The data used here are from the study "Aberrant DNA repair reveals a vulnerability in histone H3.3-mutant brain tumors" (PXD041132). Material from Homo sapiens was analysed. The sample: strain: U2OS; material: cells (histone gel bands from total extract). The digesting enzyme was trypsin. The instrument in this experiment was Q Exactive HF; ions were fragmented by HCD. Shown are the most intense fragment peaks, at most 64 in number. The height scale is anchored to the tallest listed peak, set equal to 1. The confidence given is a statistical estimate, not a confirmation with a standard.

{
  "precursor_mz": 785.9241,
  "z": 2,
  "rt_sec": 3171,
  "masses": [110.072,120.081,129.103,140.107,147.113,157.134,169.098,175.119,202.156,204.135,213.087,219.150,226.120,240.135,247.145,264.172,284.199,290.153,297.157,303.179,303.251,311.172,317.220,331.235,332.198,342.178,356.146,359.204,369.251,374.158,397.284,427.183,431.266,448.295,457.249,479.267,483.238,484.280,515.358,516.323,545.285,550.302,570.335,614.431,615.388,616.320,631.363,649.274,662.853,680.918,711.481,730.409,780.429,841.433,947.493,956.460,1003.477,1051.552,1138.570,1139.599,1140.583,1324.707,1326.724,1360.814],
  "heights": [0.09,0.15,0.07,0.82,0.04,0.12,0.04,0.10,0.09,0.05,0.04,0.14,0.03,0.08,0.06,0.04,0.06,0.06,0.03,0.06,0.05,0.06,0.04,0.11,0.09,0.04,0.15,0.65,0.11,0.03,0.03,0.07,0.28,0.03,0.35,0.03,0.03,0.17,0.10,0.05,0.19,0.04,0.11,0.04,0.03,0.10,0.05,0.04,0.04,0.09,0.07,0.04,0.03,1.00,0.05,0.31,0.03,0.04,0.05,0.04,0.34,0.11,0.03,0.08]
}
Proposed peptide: VFK[Propionyl]K[Propionyl]DPQAWPSR
Assignment confidence: high, 90%
Precursor mass error: +2.1 ppm
Intensity explained: 55%
Bond coverage: 8 of 11
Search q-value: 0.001
Observed mass: 1569.834 Da
Order not shown by the fragments: V1-F2, P6-Q7, P10-S11
Assigned peaks:
y1: 175.119
y3: 359.204
y4: 545.285
y5: 616.320
y7: 841.433
y8: 956.460
y9: 1140.583
y10: 1324.707
y10^2+: 662.853
b2: 247.145
b3: 431.266
b4: 615.388
b5: 730.409
y3-17: 342.178
a2: 219.150
int DP: 213.087
int PQ: 226.120
int PQA: 297.157
int FK[Propionyl]: 332.198
int K[Propionyl]K[Propionyl]: 369.251
int PQAW: 483.238
int K[Propionyl]K[Propionyl]D: 484.280
int FK[Propionyl]K[Propionyl]: 516.323
immonium F: 120.081